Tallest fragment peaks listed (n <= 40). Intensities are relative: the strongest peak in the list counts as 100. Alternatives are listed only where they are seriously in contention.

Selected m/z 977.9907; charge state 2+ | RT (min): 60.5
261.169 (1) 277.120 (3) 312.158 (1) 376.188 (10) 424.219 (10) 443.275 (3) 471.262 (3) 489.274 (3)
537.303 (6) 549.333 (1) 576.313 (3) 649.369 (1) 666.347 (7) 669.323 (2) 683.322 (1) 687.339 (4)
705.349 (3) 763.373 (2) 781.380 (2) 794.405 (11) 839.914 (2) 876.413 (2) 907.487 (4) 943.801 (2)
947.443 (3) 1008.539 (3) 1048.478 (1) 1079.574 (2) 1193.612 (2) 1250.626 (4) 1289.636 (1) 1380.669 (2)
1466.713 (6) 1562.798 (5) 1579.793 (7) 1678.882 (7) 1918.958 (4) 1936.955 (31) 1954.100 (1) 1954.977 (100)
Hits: {"EFVLSEGNATLQEIYNK": "99%"}
Molecular formula: C87H135N21O30
Precursor error: -0.8 ppm
Cleavages seen: 13 of 16
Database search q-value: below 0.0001
Taxon: Bos taurus
Neutral mass: 1953.967 Da
Order not fixed by the main ion series: E1-F2, Y15-K17
What each peak is:
  277.120 b2
  376.188 b3
  424.219 y3
  471.262 b4-H2O
  489.274 b4
  537.303 y4
  576.313 b5
  666.347 y5
  687.339 b6-H2O
  705.349 b6
  794.405 y6
  876.413 b8
  907.487 y7
  947.443 b9
  1008.539 y8
  1048.478 b10
  1079.574 y9
  1193.612 y10
  1250.626 y11
  1289.636 b12
  1466.713 y13
  1579.793 y14
  1678.882 y15
  1954.977 p

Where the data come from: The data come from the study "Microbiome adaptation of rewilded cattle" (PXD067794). The specimen is from Bos taurus. Conditions of this sample: material: feces; setting: rewilded free-ranging herd, forest and coastal foraging; extract: microbial cell protein, in-gel tryptic digest. For digestion, trypsin was used. The experiment used timsTOF Pro as its mass spectrometer.